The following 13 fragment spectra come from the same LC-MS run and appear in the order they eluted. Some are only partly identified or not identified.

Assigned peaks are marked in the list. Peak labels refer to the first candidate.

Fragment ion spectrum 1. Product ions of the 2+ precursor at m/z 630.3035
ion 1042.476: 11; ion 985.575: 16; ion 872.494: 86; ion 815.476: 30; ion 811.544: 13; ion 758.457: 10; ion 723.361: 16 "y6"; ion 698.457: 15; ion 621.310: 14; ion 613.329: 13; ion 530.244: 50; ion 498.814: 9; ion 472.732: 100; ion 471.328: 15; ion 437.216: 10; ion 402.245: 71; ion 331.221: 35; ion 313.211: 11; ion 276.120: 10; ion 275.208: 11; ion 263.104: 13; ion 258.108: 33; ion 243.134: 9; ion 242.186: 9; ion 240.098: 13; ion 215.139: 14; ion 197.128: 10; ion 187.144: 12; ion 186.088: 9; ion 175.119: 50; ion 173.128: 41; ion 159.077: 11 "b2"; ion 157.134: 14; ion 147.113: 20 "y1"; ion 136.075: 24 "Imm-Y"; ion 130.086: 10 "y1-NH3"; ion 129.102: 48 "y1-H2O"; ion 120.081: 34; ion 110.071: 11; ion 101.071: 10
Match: GTDYVYLNGEK selected as M+1 (prob. 60%); alternatively something unlisted (prob. 40%)

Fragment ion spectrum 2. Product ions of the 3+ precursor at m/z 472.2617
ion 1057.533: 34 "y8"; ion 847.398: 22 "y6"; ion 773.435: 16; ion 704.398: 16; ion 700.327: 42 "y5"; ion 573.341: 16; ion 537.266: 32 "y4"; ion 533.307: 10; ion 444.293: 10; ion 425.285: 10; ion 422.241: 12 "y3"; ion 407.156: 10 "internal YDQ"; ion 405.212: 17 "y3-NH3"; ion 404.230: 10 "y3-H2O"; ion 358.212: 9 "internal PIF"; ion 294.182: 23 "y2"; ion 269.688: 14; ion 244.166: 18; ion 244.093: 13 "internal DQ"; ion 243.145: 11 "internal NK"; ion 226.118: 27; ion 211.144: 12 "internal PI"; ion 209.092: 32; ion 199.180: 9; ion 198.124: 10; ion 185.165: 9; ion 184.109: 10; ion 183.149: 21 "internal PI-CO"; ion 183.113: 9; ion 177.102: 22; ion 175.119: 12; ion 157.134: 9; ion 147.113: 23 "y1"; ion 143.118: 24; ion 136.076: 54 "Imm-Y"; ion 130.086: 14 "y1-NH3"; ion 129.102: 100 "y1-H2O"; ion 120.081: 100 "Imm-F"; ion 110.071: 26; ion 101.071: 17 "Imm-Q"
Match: LNKPIFYDQFK selected as M+2 (prob. 98%)
PTMs: none
Monoisotopic mass: 1411.7500 Da

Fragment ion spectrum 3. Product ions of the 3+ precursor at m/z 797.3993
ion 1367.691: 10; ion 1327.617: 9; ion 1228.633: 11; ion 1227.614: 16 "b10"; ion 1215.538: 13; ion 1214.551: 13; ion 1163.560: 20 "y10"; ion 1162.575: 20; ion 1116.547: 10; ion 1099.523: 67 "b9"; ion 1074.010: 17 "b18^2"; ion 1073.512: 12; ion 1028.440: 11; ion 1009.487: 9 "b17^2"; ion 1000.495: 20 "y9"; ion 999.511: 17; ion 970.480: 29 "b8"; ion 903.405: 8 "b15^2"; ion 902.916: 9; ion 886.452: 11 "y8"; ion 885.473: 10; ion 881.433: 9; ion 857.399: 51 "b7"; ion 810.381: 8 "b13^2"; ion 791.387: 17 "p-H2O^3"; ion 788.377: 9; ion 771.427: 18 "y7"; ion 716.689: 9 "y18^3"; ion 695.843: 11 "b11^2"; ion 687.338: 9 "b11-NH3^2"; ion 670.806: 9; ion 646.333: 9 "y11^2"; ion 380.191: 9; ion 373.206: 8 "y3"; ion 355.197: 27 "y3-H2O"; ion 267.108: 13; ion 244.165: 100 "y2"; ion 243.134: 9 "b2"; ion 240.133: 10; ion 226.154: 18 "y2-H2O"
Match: LEVRDEDIEKYNN(+0.98)GELVEPK (prob. 85%); alternatively something unlisted (prob. 15%)
PTMs: deamidation on N13
Monoisotopic mass: 2389.1649 Da
Precursor error: +4.7 ppm

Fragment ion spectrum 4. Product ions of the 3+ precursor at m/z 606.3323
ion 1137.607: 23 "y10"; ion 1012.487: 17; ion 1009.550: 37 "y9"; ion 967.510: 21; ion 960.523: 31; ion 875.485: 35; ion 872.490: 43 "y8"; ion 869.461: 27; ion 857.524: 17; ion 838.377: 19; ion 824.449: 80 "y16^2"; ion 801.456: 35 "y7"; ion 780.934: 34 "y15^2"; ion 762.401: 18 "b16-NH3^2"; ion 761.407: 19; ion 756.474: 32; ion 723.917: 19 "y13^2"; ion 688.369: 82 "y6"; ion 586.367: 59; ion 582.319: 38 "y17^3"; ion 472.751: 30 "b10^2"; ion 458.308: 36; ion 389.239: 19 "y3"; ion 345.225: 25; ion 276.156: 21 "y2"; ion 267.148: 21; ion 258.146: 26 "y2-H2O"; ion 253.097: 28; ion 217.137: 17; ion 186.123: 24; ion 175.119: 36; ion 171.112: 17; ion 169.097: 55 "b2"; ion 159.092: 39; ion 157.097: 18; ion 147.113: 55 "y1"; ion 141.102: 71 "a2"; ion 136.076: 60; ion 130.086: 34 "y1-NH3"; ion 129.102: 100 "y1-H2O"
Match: APSGGPLVQHALPAMLEK selected as M+1 (prob. 99%)
PTMs: none
Monoisotopic mass: 1814.9713 Da

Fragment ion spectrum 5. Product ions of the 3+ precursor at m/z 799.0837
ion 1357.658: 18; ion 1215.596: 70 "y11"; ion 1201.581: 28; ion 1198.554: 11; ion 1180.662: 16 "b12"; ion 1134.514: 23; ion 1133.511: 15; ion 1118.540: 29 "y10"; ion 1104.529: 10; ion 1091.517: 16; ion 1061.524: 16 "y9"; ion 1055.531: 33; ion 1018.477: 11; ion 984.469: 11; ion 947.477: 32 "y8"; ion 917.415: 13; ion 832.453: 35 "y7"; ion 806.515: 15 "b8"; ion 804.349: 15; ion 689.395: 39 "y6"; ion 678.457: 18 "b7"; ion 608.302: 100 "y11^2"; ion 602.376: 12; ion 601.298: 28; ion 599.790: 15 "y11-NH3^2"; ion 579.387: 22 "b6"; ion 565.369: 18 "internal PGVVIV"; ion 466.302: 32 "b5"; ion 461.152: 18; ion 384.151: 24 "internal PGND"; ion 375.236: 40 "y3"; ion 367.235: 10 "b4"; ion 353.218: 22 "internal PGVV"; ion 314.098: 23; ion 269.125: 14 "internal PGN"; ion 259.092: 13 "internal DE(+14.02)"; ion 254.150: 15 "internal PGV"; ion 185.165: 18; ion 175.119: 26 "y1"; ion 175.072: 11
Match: LPGVVIVQTSGEPGNDE(+14.02)SNISIR (prob. 90%)
PTMs: methylation on E17
Monoisotopic mass: 2394.2391 Da
Precursor error: -4.1 ppm

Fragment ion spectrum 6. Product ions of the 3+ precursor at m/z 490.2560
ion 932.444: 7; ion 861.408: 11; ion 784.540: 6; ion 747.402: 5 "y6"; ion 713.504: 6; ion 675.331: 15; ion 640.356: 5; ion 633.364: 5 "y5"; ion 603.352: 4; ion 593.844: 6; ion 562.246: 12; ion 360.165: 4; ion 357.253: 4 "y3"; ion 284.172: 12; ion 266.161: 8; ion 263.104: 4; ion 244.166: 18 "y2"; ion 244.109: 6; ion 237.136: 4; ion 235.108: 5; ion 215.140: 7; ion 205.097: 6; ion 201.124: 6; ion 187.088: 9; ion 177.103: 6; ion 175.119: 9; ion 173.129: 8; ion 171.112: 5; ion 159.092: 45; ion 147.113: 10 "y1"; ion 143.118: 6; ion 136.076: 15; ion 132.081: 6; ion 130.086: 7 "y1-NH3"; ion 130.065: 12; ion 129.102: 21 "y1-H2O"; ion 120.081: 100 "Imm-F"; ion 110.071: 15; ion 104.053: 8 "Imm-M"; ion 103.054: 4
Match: MKLSN(+0.98)FNFELPK (prob. 65%); alternatively something unlisted (prob. 35%)

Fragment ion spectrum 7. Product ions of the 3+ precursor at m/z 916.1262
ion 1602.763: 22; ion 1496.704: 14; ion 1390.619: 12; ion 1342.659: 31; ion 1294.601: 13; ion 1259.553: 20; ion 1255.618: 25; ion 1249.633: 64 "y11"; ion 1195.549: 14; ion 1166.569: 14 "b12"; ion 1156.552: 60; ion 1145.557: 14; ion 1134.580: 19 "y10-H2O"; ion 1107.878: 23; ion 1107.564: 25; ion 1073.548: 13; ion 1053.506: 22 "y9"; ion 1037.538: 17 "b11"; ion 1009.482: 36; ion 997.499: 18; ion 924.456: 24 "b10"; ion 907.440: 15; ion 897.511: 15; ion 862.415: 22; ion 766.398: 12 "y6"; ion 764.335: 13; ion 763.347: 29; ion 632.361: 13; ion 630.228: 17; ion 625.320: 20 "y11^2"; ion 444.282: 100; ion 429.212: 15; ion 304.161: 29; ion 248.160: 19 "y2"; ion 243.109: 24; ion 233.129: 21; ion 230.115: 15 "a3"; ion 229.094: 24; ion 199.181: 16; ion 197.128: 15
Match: EAGDVGRPAALQ(+0.98)TQTPVESAFEEITK selected as M+1 (prob. 70%); alternatively EAGDVGRPAALQTQTPVESAFEEITK selected as M+2 (prob. 10%); alternatively EAGDVGRPAALQTQ(+0.98)TPVESAFEEITK selected as M+1 (prob. 10%)

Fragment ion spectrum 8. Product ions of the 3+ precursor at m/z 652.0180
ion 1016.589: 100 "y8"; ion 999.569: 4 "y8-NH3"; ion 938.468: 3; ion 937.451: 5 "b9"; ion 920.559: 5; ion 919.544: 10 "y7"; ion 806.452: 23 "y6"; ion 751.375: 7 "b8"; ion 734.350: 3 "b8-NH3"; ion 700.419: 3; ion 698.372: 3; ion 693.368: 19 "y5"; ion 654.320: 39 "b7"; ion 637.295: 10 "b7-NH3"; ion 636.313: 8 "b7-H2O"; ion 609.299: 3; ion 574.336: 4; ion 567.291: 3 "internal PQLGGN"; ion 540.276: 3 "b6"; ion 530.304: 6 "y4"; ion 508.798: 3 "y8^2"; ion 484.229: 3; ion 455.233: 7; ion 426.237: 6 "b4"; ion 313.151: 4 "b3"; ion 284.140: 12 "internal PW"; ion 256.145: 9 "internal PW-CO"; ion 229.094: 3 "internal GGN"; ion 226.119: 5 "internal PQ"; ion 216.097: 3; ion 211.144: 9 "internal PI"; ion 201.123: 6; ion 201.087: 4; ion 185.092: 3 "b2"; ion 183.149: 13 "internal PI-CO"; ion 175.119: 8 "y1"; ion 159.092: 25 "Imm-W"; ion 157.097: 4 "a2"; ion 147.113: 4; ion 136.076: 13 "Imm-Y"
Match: SPQLGGNPWPILYQNLR selected as M+1 (prob. 98%)
PTMs: none
Monoisotopic mass: 1952.0268 Da

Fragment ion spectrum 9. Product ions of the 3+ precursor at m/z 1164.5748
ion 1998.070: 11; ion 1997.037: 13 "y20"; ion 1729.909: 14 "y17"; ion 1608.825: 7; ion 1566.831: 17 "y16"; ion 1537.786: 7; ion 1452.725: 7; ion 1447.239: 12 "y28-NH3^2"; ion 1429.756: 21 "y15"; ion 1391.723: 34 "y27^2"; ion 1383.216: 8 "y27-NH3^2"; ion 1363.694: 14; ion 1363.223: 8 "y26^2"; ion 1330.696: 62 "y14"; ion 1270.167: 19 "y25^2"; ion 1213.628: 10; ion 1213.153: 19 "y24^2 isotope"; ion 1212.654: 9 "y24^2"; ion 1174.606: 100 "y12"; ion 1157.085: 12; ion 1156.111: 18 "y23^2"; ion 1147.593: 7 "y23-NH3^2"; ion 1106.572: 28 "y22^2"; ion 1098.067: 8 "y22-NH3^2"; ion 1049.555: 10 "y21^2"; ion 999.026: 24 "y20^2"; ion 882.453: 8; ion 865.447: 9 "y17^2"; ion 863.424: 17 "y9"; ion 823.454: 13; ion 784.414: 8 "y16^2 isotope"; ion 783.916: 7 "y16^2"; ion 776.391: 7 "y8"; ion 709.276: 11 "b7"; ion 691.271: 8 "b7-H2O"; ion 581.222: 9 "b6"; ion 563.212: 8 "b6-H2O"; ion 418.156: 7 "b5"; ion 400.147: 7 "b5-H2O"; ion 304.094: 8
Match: GSASDYQGWDLVNTPAVYHVGVPTISGTGAEVSR selected as M+1 (prob. 99%)
PTMs: none
Monoisotopic mass: 3489.6801 Da

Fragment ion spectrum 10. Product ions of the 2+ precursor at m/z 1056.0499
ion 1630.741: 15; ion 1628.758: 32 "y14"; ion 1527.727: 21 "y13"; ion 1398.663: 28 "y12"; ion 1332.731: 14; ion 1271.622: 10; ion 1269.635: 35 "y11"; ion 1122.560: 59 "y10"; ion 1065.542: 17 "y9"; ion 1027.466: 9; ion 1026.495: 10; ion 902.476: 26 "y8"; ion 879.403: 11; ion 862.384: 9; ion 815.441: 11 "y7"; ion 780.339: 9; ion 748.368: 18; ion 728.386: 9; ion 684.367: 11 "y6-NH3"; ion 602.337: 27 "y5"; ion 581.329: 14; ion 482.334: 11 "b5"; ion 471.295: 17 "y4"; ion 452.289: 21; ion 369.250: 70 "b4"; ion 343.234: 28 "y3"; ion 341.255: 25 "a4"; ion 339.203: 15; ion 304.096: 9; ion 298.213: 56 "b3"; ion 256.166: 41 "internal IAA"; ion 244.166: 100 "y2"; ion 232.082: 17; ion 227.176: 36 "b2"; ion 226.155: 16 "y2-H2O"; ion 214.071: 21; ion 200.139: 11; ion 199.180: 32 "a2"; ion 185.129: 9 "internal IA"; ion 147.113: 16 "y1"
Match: IIAALTEEFGYSNVMQVPK selected as M+1 (prob. 99%)
PTMs: none
Monoisotopic mass: 2109.0816 Da

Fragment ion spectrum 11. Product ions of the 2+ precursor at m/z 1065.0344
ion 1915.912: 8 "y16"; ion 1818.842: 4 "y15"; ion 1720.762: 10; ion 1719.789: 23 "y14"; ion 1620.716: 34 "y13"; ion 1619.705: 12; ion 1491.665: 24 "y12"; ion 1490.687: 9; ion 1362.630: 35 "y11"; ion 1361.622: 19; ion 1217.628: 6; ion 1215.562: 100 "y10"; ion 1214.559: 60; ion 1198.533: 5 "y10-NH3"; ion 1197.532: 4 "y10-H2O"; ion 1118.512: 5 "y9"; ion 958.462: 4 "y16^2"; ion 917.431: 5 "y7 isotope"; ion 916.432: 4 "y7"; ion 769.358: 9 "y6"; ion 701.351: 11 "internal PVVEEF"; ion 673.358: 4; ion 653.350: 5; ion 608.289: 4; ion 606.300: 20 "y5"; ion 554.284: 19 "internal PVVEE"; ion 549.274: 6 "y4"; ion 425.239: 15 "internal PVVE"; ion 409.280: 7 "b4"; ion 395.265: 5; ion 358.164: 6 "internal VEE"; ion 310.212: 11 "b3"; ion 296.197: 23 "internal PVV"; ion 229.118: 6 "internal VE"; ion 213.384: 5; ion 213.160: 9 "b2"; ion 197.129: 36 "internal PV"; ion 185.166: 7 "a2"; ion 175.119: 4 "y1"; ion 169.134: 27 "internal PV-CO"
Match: VLPVVEEFPN(+0.98)SFYGPYNR selected as M+1 (prob. 70%); alternatively VLPVVEEFPNSFYGPYNR selected as M+2 (prob. 20%)

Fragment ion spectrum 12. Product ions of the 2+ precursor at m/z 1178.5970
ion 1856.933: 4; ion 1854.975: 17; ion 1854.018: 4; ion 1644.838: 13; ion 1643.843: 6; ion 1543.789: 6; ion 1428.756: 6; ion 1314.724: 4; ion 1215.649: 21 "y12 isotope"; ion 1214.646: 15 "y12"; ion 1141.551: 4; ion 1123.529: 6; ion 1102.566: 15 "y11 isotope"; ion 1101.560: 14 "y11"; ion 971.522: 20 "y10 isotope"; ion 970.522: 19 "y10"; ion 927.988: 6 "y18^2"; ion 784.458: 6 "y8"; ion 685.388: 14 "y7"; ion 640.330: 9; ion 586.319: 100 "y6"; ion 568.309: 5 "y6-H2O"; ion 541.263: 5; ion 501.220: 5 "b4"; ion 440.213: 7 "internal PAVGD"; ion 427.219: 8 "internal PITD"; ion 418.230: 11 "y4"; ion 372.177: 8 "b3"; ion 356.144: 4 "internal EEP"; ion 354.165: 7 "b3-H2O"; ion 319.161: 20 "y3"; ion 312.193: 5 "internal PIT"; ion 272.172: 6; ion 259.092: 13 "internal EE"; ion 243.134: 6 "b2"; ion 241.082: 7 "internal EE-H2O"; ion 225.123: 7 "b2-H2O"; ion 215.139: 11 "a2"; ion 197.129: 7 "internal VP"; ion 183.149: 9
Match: EIEEPITDN(+0.98)VLMGEVVPAVGDK selected as M+1 (prob. 85%); alternatively something unlisted (prob. 15%)
PTMs: deamidation on N9
Monoisotopic mass: 2354.1563 Da

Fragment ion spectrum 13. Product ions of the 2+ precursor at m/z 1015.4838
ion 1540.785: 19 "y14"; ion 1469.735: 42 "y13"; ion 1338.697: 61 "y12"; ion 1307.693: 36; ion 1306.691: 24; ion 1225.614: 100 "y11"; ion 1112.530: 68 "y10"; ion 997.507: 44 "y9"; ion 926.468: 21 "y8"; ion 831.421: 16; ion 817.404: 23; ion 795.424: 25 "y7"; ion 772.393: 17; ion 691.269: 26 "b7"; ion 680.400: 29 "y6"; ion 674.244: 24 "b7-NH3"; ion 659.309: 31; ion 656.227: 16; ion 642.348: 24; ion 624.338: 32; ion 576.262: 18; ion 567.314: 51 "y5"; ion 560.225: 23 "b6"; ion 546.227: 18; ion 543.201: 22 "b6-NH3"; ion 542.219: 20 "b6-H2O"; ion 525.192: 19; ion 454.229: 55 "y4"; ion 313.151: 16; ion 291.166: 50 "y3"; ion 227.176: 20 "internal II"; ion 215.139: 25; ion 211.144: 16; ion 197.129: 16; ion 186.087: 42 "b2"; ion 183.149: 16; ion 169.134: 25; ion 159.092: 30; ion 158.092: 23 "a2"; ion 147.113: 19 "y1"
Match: NATDSAMIIDAMDILYSGK selected as M+1 (prob. 99%)
PTMs: none
Monoisotopic mass: 2027.9544 Da

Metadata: The biological material was derived from Maribacter sp. MAR_2009_72. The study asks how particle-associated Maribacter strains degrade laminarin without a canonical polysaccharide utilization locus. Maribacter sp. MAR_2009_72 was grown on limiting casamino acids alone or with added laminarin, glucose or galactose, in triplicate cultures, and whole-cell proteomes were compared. Protein cleavage by trypsin. MS instrument: Q Exactive HF | fragmentation: HCD.